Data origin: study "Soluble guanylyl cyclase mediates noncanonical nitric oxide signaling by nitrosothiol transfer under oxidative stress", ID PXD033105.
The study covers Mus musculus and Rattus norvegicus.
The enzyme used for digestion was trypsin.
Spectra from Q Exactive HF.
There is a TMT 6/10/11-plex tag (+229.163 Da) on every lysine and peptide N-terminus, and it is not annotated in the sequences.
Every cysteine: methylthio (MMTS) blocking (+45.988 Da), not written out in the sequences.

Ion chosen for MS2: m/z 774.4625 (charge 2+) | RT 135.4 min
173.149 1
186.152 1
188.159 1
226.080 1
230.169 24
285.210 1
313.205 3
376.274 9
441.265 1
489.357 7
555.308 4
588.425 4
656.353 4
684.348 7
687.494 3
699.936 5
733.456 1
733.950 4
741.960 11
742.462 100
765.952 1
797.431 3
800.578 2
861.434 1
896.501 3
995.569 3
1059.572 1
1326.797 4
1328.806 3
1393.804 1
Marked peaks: y1 +K = 376.274, y2 +L = 489.357, y3 +V = 588.425, y4 +V = 687.494, y5 +L = 800.578, b5 = 861.434, b7 +VV = 1059.572, b2-CH4SO = 441.265, b3-CH4SO = 555.308, b4-CH4SO = 684.348, b5-CH4SO = 797.431, b6-CH4SO = 896.501, b7-CH4SO = 995.569, p-CH4SO++ = 742.462, p-NH3++ = 765.952, cleaved tag = 230.169
Ranking: {"M(ox)QNELVVLK": "fairly high, 90%"}
PTMs: oxidation on M1; Chemical formula: C63[13C]8H124N14[15N]2O19S; Theoretical neutral mass: 1546.9158 Da; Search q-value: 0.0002; Precursor neutral mass: 1546.910 Da